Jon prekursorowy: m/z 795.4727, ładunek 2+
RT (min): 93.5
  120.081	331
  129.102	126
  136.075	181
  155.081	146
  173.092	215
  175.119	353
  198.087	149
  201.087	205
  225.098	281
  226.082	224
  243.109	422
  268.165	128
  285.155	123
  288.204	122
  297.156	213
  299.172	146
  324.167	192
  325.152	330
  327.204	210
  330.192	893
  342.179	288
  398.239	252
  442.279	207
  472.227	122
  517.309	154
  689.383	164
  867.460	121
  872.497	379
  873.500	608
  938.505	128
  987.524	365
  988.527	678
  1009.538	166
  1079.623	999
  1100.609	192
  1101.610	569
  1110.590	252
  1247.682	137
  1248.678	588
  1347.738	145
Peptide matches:
1. IVNAIPAVVAAEPGIR: 90%
Modifications: none; Mass error: +0.5 ppm; Backbone bonds with an ion: 6 of 15; Order taken from the database: I1-N3, P6-E12, P13-G14
Assigned peaks: 175.119 is y_1, 268.165 is PAV internal, 285.155 is VNA internal, 288.204 is y_2, 299.172 is NAI internal, 327.204 is b_3, 398.239 is b_4, 442.279 is y_4, 1079.623 is y_11
Probable co-eluting peptide: QNVFLDGNSNLVLR/2 at m/z 794.93, with 243.109 is b_2, 342.179 is b_3, 872.497 is y_8, 987.524 is y_9, 1100.609 is y_10, 1247.682 is y_11

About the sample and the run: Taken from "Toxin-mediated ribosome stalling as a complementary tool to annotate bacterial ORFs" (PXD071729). Source organism: Mycobacterium tuberculosis H37Rv. Cultures induced with anhydrotetracycline 36 h, labelled with azidohomoalanine 12 h; newly synthesized proteins captured on alkyne click-chemistry resin, on-column trypsin digestion; label-free LC-MS/MS on Orbitrap Eclipse. The protease here was trypsin. MS used: Orbitrap Eclipse.